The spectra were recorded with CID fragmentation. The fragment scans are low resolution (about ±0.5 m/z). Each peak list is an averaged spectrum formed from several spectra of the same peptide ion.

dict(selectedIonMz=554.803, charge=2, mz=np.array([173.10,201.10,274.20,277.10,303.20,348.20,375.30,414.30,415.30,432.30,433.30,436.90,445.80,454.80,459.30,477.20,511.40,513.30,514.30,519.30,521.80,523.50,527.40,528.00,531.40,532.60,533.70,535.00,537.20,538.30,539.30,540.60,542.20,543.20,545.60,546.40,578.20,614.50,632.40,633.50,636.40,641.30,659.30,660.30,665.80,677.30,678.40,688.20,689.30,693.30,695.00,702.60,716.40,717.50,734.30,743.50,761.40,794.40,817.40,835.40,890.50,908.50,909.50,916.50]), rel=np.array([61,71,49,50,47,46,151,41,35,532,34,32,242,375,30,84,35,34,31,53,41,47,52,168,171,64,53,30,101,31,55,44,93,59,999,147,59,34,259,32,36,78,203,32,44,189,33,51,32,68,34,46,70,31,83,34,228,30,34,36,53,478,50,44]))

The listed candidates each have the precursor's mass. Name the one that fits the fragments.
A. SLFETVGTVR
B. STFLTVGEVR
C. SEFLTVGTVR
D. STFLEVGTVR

A
Matched b and y ions stand at 16 for A, 4 for B, 11 for C and 10 for D.

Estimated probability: 99%
Ion assignments: 274.20 (y2), 375.30 (y3), 432.30 (y4), 531.40 (y5), 632.40 (y6), 761.40 (y7), 908.50 (y8), 454.80 (y8++), 201.10 (b2), 348.20 (b3), 477.20 (b4), 578.20 (b5), 677.30 (b6), 734.30 (b7), 835.40 (b8), 414.30 (y4-H2O), 513.30 (y5-H2O), 890.50 (y8-H2O), 445.80 (y8-H2O++), 459.30 (b4-H2O), 659.30 (b6-H2O), 716.40 (b7-H2O), 817.40 (b8-H2O), 916.50 (b9-H2O), 173.10 (a2), 545.60 (prec-H2O++), 433.30 (y4 13C), 532.60 (y5 13C), 633.50 (y6 13C), 660.30 (b6-H2O 13C), 678.40 (b6 13C), 717.50 (b7-H2O 13C), 909.50 (y8 13C)